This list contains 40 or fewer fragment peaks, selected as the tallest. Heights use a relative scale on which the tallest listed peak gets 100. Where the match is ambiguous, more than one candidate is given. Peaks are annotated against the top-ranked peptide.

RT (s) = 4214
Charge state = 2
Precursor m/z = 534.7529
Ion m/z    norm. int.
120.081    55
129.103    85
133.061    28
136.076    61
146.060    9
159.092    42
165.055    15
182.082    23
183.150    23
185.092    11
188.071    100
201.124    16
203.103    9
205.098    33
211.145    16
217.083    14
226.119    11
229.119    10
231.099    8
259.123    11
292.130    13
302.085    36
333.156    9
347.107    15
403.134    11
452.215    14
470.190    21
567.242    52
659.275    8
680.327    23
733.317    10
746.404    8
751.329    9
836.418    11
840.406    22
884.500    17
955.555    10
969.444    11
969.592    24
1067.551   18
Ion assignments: y1+ = 205.098, y2+ = 292.130, b2+ = 211.145, b6+ = 680.327, a2+ = 183.150, immonium W = 159.092
Hits:
- LPPQEDPSW: secure
Chemical formula: C49H69N11O16
Explained intensity: 16%
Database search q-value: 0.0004
Species: Homo sapiens
Order not fixed by the main ion series: L1-P2, P3-D6

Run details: The analysed material came from Homo sapiens. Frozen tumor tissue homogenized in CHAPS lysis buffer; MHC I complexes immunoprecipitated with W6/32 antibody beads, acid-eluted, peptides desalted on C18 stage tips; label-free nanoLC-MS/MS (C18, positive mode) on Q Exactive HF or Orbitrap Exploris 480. These peptides were analyzed without prior protease digestion.